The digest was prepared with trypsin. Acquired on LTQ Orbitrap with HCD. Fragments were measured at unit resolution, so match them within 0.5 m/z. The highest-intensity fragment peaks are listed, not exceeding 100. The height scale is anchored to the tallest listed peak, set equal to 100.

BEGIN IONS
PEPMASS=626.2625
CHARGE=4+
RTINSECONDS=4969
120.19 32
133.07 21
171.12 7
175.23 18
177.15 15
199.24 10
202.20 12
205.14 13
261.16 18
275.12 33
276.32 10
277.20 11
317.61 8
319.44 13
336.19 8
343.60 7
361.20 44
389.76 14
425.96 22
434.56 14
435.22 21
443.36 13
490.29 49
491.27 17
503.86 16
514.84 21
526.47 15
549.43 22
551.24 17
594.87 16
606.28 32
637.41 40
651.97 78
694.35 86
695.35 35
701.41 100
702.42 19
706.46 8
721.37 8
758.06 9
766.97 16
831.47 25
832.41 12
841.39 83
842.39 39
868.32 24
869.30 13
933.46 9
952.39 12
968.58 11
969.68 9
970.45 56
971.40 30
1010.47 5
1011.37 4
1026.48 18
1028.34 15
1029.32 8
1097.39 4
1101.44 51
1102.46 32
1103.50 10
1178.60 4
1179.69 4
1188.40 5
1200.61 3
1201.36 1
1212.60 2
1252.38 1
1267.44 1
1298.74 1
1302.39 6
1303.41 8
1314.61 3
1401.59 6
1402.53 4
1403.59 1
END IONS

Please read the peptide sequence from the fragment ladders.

Precursor record: m/z 626.2625 | charge 4+ | neutral mass 2501.021 Da.

The y-ion series, read from the C-terminus, with a start of 19.018 (water plus a proton):
y1 175.23: +156.21 = R
y(n) 361.20: +185.97 = a mass that would fit W, or A + D, or E + G, or S + V
y(n) 490.29: +129.09 = E
y(n) 637.41: +147.12 = F
y(n) 694.35: +56.94 = G
y(n) 841.39: +147.04 = F
y(n) 970.45: +129.06 = E
y(n) 1101.44: +130.99 = M
y(n) 1200.61: +99.17 = V
y(n) 1314.61: +114.00 = N
MH+ minus the last y ion: 1187.42 = residues left unassigned

b ions: N-terminus first, starting mass one proton (1.007):
b2 275.12: +274.11 = a mass that would fit C(+57.02) + N, or H + H
b4 551.24: +276.12 = a mass that would fit E + F, or E + M(+15.99), or L/I + Y
b(n) 868.32: +317.08 = a mass that would fit M + W
b(n) 1028.34: +160.02 = C(+57.02)
b(n) 1188.40: +160.06 = C(+57.02)
b(n) 1302.39: +113.99 = N
b(n) 1401.59: +99.20 = V

From these steps alone: <274.11><276.12><317.08>C[Carbamidomethyl]C[Carbamidomethyl]NVMEFGFE<185.97>R.

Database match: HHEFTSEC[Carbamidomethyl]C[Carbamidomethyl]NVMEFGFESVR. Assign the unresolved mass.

274.11 Da is HH, whose residues add up to 274.118.
276.12 Da is EF, whose residues add up to 276.111.
317.08 Da is TSE, whose residues add up to 317.122.
185.97 Da is SV, whose residues add up to 186.100.
Peptide mass: 2501.020 Da (calculated).

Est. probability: 99%
Ions assigned: 120.19 is F immonium, 175.23 is y1, 275.12 is b2, 319.44 is y5++, 361.20 is y3, 490.29 is y4, 491.27 is y4 M+1, 514.84 is b8++, 551.24 is b4, 594.87 is b9++, 637.41 is y5, 651.97 is b10++, 694.35 is y6, 695.35 is y6 M+1, 701.41 is b11++, 721.37 is b6-H2O, 766.97 is b12++, 831.47 is b13++, 841.39 is y7, 842.39 is y7 M+1, 868.32 is b7, 869.30 is b7 M+1, 933.46 is b15++, 952.39 is y8-H2O, 970.45 is y8, 971.40 is y8 M+1, 1010.47 is b8-H2O, 1028.34 is b8, 1029.32 is b8 M+1, 1101.44 is y9, 1102.46 is y9 M+1, 1188.40 is b9, 1200.61 is y10, 1302.39 is b10, 1314.61 is y11, 1401.59 is b11, 1402.53 is b11 M+1